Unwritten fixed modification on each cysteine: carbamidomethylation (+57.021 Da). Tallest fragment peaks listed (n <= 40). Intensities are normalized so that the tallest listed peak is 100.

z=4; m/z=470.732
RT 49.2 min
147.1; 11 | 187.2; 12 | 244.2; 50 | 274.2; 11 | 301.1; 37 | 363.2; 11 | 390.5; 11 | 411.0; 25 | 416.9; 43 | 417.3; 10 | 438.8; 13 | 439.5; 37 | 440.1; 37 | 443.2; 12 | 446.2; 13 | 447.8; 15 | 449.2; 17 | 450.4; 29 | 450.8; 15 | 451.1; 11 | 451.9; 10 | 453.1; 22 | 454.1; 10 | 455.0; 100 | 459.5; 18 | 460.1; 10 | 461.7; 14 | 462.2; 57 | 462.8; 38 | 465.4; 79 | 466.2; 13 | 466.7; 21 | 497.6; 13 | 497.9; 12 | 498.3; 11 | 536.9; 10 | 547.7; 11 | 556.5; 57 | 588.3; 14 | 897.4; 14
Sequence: M[Oxidation]ELHGKPM[Oxidation]EVEHSVPK
Chance of being right: 0.90
Formula: C80H130N22O26S2
Cleavages seen: 6 of 15
Protein: Insulin-like growth factor 2 mRNA-binding protein 3 (Igf2bp3, Q9CPN8)
Species: Mus musculus
Neutral mass: 1878.899 Da
Stretches of unproven order: M1-L3, H4-K6, P7-M8, E9-E11, H12-V14
Interpreted peaks:
- 244.2: y2
- 462.8: y8++
- 438.8: b11+++
- 497.9: y13+++
- 390.5: y10+++
- 147.1: y1

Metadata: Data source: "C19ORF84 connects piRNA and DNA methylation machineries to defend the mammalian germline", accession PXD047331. The biological source of the sample is Mus musculus. Digestion protease: trypsin. MS instrument: Orbitrap Fusion Lumos | fragmentation: HCD. Fragment tolerance: 0.5 m/z.